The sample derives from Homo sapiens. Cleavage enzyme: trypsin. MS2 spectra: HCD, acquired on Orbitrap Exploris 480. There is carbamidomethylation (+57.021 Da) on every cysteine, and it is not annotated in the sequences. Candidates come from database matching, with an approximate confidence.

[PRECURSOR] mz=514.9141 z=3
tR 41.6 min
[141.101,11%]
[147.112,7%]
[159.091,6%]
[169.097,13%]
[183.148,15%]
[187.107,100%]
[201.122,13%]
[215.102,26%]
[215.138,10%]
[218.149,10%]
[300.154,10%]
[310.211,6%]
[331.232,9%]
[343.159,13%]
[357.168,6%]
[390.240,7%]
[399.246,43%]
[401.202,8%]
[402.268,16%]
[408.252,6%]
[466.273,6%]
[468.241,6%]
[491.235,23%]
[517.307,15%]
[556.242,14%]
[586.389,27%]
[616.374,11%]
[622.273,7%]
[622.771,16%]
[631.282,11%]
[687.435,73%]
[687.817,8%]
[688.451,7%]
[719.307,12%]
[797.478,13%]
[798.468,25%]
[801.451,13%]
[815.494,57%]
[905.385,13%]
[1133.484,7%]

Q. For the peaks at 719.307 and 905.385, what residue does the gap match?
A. The observed gap, 186.078, agrees with the residue mass of tryptophan (W), 186.079.

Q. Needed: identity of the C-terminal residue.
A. Arginine, i.e. R.

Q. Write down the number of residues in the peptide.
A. 12 residues long.

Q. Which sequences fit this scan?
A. APIQDIWYHEDR
Confidence in the match: 99%

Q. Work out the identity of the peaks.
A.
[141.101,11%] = a2
[147.112,7%] = ?
[159.091,6%] = immonium W
[169.097,13%] = b2
[183.148,15%] = ?
[187.107,100%] = ?
[201.122,13%] = ?
[215.102,26%] = ?
[215.138,10%] = ?
[218.149,10%] = ?
[300.154,10%] = ?
[310.211,6%] = ?
[331.232,9%] = ?
[343.159,13%] = ?
[357.168,6%] = ?
[390.240,7%] = ?
[399.246,43%] = ?
[401.202,8%] = ?
[402.268,16%] = ?
[408.252,6%] = ?
[466.273,6%] = ?
[468.241,6%] = ?
[491.235,23%] = y11+++
[517.307,15%] = ?
[556.242,14%] = y4
[586.389,27%] = ?
[616.374,11%] = ?
[622.273,7%] = y9-H2O++
[622.771,16%] = y9-NH3++
[631.282,11%] = y9++
[687.435,73%] = ?
[687.817,8%] = y10++
[688.451,7%] = ?
[719.307,12%] = y5
[797.478,13%] = ?
[798.468,25%] = ?
[801.451,13%] = ?
[815.494,57%] = ?
[905.385,13%] = y6
[1133.484,7%] = y8
Probably mixed in: DVQTALALAK [z=2] - y1 = 147.112; b2 = 215.102; y2 = 218.149; y3 = 331.232; b3 = 343.159; y4 = 402.268; y6 = 586.389; y7 = 687.435; y8 = 815.494